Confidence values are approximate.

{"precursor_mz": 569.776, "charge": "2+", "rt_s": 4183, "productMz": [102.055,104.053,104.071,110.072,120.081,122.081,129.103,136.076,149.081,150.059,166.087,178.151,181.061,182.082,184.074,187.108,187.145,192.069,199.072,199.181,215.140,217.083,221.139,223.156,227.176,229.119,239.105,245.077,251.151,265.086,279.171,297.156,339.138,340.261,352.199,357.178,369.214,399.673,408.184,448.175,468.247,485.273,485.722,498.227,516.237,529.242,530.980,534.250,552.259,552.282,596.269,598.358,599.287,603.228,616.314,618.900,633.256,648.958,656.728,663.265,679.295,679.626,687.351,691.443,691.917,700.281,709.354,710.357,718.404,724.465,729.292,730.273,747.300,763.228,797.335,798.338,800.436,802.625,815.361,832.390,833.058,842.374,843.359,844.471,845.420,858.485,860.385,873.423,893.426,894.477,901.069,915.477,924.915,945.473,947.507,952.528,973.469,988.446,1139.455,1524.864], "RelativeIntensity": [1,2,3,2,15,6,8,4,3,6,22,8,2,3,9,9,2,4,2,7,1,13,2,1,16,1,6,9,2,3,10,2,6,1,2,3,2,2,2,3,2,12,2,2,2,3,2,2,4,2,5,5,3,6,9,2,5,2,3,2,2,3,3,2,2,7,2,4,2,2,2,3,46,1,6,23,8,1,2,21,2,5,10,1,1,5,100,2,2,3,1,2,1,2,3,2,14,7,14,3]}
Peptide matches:
#1 DEMKENIIF: 99%
Chemical formula: C50H79N11O17S
Matched intensity: 54%
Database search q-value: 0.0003
Taxon: Homo sapiens
Assigned peaks:
| m/z | ion |
|---|---|
| 166.087 | y1 |
| 279.171 | y2 |
| 894.477 | y7 |
| 245.077 | b2 |
| 633.256 | b5 |
| 747.300 | b6 |
| 860.385 | b7 |
| 973.469 | b8 |
| 729.292 | b6-H2O |
| 730.273 | b6-NH3 |
| 842.374 | b7-H2O |
| 843.359 | b7-NH3 |
| 217.083 | a2 |
| 832.390 | a7 |
| 945.473 | a8 |
| 199.181 | internal II-CO |
| 227.176 | internal II |
| 357.178 | internal ENI |
| 485.273 | internal KENI |
| 102.055 | Imm-E |
| 104.053 | Imm-M |
| 120.081 | Imm-F |

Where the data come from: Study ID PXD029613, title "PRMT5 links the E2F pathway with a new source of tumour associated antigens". Organism: Homo sapiens. HLA class I complexes immunoprecipitated with W6/32 antibody, eluted with acetic acid, peptides separated on ProSwift RP-1S into two pooled fractions (even/odd), label-free, Orbitrap Fusion Lumos. Recorded for this sample: strain: HCT116; material: colon cancer cells. The peptides were measured without protease digestion. Acquisition instrument: Orbitrap Fusion Lumos.